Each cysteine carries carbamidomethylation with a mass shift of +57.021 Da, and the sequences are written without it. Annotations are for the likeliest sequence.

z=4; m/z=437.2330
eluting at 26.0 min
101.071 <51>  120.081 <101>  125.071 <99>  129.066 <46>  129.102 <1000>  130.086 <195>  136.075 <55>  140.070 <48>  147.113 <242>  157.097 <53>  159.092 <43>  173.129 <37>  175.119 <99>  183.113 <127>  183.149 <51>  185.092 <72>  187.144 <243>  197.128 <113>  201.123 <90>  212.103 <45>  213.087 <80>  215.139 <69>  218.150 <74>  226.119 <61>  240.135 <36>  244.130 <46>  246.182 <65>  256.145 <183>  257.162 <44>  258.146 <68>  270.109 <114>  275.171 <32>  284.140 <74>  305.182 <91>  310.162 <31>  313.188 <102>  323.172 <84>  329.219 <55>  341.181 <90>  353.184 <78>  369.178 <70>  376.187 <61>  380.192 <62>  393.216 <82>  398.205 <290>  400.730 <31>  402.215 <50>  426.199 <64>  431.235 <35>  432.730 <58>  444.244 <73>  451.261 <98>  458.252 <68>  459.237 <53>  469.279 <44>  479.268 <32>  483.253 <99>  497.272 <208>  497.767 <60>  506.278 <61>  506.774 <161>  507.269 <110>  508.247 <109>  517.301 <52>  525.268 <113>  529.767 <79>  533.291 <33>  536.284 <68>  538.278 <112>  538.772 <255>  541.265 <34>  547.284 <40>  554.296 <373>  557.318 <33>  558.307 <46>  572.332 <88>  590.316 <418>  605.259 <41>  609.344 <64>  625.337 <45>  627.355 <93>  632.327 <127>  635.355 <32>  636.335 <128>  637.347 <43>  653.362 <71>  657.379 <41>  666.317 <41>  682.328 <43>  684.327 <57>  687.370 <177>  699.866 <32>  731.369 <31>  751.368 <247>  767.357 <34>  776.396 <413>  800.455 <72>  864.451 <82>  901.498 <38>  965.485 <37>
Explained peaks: [(147.11, "y1"), (246.18, "y2"), (393.22, "y3"), (508.25, "y4"), (636.34, "y5"), (751.37, "y6"), (376.19, "y6 2+"), (864.45, "y7"), (432.73, "y7 2+"), (483.25, "y8 2+"), (547.28, "y9 2+"), (731.37, "y13 2+"), (157.10, "b2"), (497.27, "b5"), (554.30, "b6"), (653.36, "b7"), (130.09, "y1-NH3"), (329.22, "y3-CH4SO"), (444.24, "y4-CH4SO"), (310.16, "y5-NH3 2+"), (687.37, "y6-CH4SO"), (800.46, "y7-CH4SO"), (400.73, "y7-CH4SO 2+"), (901.50, "y8-CH4SO"), (538.28, "y9-H2O 2+"), (538.77, "y9-NH3 2+"), (183.11, "b4-NH3 2+"), (479.27, "b5-H2O"), (240.14, "b5-H2O 2+"), (536.28, "b6-H2O"), (635.36, "b7-H2O"), (129.10, "a2"), (469.28, "a5"), (270.11, "int PDG"), (341.18, "int KPD"), (369.18, "int PDGV"), (398.21, "int KPDG"), (101.07, "Q immonium")]
Candidate: GVKPDGVQTLDKDM(+15.99)VK, probability 99%
Molecular formula: C74H128N20O26S
Error: -0.0 ppm
Intensity explained: 49%
Cleavages seen: 13 of 15
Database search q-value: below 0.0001
Measured neutral mass: 1744.903 Da

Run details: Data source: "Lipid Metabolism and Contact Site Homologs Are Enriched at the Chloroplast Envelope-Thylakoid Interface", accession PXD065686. The sample was sourced from Lathyrus oleraceus. The sample: material: chloroplast membrane fraction; extract: sucrose gradient membrane fraction, in-gel tryptic digest. Proteolysis was carried out with trypsin. Spectrometer: Orbitrap Eclipse.